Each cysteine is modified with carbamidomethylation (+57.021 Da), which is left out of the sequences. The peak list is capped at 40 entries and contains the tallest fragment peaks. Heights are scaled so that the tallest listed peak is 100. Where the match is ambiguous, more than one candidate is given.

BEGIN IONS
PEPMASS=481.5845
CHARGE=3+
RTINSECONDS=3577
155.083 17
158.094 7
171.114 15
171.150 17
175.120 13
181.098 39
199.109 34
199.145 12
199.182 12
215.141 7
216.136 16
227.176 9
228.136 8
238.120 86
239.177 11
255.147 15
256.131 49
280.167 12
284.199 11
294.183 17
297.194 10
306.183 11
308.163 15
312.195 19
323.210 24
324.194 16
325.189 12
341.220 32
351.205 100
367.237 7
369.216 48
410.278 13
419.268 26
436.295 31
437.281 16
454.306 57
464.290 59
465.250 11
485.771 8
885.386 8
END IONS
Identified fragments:
y1 175.120
y7 885.386
b2 199.145
y1-17 158.094
a2 171.150
Call: VVVFIDNHDTQR (probable, 90%)
Formula: C63H99N19O20
Theoretical neutral mass: 1441.7314 Da
Mass error: +0.2 ppm
Intensity explained: 6%
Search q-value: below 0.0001
Species: Bombyx mori
Neutral mass: 1441.732 Da

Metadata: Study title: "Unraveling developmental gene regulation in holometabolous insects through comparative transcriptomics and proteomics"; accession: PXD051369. Origin (species): Bombyx mori. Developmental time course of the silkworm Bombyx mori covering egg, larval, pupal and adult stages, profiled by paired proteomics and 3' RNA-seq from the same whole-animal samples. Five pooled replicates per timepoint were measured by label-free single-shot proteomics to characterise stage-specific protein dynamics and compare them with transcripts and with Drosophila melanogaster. Experimental condition: material: whole animal; time: egg, freshly laid (white); stage: egg. Peptides were generated by digestion with trypsin. The instrument in this experiment was Orbitrap Exploris 480; ions were fragmented by HCD.